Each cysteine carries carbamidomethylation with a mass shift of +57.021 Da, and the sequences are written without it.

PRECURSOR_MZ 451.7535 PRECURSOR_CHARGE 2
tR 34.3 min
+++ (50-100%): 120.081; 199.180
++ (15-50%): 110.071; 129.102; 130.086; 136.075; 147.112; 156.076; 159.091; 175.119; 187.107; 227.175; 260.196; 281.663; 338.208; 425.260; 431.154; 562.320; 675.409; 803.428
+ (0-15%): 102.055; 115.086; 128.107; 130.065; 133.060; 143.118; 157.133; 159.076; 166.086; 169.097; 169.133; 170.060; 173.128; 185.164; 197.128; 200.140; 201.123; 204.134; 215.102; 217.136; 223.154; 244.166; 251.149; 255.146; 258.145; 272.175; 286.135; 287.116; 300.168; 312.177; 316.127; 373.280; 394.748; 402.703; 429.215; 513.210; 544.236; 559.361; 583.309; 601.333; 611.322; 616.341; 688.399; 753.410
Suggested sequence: VDEWLLK 0.99
Molecular formula: C43H67N9O12; Calculated mass: 901.4909 Da; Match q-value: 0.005; Neutral mass: 901.492 Da
Marked peaks: 147.112: y1, 260.196: y2, 373.280: y3, 559.361: y4, 688.399: y5, 803.428: y6, 215.102: b2, 129.102: y1-18, 130.086: y1-17, 187.107: a2, 102.055: immonium E, 159.091: immonium W

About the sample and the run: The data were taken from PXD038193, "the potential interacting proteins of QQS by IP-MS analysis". The sample originates from Arabidopsis thaliana. The peptides come from proteins digested with trypsin. Recorded with HCD fragmentation (instrument: LTQ).